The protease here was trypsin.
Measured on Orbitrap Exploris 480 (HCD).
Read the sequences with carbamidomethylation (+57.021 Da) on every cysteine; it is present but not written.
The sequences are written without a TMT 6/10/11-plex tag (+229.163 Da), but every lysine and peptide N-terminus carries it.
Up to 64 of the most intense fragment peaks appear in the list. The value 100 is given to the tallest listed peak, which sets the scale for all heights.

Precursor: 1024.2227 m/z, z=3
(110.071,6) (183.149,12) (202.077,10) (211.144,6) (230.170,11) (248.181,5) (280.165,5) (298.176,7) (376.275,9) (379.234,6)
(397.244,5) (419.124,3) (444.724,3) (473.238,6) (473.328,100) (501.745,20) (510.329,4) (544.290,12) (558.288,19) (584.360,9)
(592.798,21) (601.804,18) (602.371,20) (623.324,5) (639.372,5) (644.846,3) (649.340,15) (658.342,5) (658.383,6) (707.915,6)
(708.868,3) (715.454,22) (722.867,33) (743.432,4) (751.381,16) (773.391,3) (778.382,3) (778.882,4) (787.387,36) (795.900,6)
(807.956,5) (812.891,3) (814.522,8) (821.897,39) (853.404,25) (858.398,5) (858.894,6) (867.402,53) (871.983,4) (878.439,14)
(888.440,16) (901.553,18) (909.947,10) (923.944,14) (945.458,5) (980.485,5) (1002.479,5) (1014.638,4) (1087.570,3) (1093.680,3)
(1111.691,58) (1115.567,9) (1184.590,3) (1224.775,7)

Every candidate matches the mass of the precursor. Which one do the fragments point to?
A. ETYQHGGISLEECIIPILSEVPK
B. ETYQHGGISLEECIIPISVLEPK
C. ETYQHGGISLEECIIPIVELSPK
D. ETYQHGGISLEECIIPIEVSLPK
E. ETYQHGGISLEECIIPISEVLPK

B, peptide ETYQHGGISLEECIIPISVLEPK.

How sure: very high, 99%
Assigned peaks: 376.275 [y1] | 473.328 [y2] | 602.371 [y3] | 715.454 [y4] | 814.522 [y5] | 901.553 [y6] | 1014.638 [y7] | 1111.691 [y8] | 1224.775 [y9] | 623.324 [b3] | 751.381 [b4] | 888.440 [b5] | 444.724 [b5^2] | 945.458 [b6] | 473.238 [b6^2] | 1002.479 [b7] | 501.745 [b7^2] | 1115.567 [b8] | 558.288 [b8^2] | 601.804 [b9^2] | 658.342 [b10^2] | 722.867 [b11^2] | 787.387 [b12^2] | 867.402 [b13^2] | 923.944 [b14^2] | 980.485 [b15^2] | 584.360 [y3-H2O] | 1093.680 [y8-H2O] | 1184.590 [b9-H2O] | 592.798 [b9-H2O^2] | 649.340 [b10-H2O^2] | 778.382 [b12-H2O^2] | 778.882 [b12-NH3^2] | 858.398 [b13-H2O^2] | 858.894 [b13-NH3^2] | 1087.570 [a8] | 183.149 [internal IP-CO] | 211.144 [internal IP] | 280.165 [internal PIS-H2O] | 298.176 [internal PIS] | 397.244 [internal PISV] | 419.124 [internal EEC] | 510.329 [internal PISVL] | 639.372 [internal PISVLE] | 110.071 [immonium H] | 230.170 [tag ion]